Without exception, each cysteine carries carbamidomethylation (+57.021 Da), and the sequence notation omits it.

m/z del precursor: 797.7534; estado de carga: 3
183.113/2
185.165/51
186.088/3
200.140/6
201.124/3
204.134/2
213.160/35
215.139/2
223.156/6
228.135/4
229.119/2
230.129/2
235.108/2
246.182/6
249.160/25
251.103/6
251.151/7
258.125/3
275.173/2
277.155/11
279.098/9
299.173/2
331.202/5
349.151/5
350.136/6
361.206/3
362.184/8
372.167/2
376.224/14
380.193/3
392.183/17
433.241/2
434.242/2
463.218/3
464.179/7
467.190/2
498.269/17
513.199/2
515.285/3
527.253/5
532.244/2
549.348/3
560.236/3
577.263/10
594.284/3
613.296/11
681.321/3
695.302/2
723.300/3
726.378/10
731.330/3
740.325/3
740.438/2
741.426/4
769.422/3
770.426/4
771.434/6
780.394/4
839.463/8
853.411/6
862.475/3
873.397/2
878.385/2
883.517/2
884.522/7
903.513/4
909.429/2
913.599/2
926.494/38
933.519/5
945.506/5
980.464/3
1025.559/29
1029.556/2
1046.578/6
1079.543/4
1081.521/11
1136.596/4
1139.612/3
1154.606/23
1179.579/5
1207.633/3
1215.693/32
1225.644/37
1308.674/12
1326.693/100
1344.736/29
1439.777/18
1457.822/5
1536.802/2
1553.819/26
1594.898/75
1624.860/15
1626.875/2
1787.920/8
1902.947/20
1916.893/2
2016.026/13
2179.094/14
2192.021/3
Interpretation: VIYIDYANITAEVSLLDHDVK
ID confidence: 0.99
Alternatives: -
Chemical formula: C109H171N25O35; Precursor mass error: +0.6 ppm; Share of listed intensity explained: 66%; Cleavages seen: 18 of 20; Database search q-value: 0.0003; Protein match: Transcription elongation factor SPT6 (SPT6, P23615); Location: 1190-1210; Stretches of unproven order: V1-I2, V20-K21
Peaks accounted for:
ion	m/z
y2	246.18
y3	361.21
y4	498.27
y5	613.30
y6	726.38
y7	839.46
y8	926.49
y9	1025.56
y10	1154.61
y11	1225.64
y12	1326.69
y13	1439.78
y14	1553.82
y15	1624.86
y16	1787.92
y17	1902.95
y18	2016.03
y19	2179.09
b2	213.16
b3	376.22
y10-H2O	1136.60
y11-H2O	1207.63
y12-H2O	1308.67
y14-NH3	1536.80
a2	185.17
int(SL-H2O)	183.11
int(AN)	186.09
int(NI-CO)	200.14
int(SL)	201.12
int(IT)	215.14
int(NI)	228.14
int(ID)	229.12
int(YA)	235.11
int(IY-CO)	249.16
int(DY-CO)	251.10
int(IY)	277.16
int(DY)	279.10
int(ANI)	299.17
int(YAN)	349.15
int(DYA)	350.14
int(YID)	392.18
int(IDYA)	463.22
int(DYAN)	464.18
int(DHDV)	467.19

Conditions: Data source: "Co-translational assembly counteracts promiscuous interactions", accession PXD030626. Sample organism: Saccharomyces cerevisiae. Sample conditions: material: affinity pull-down eluate. The enzyme used for digestion was trypsin. Acquisition was done on Orbitrap Fusion Lumos. The peak lists were processed by MaxQuant, which moves fragments of known charge to their 1+ m/z.